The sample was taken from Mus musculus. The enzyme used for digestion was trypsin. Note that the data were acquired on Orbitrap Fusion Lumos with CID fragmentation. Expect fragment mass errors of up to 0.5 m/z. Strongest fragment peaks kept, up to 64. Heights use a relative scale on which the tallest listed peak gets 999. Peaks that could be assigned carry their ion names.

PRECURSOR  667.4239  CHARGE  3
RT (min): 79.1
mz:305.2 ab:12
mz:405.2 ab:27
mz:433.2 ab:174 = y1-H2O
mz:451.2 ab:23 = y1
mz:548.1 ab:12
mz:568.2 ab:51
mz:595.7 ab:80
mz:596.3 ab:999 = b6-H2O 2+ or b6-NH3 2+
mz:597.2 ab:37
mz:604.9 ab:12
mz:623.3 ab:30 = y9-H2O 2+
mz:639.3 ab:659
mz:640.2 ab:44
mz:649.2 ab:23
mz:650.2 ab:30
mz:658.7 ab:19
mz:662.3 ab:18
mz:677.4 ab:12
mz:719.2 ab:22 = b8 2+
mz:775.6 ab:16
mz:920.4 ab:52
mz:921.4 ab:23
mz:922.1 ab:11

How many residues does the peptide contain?
10 residues.

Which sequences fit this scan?
(+304.21)-K(+304.21)TEGALDLLK(+304.21)
Conf.: 98%

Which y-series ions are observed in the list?
y1.

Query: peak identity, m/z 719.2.
Assignment for m/z 719.2: b8 2+, i.e. the first 8 residues (KTEGALDL), charge 2+.

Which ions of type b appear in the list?
b8.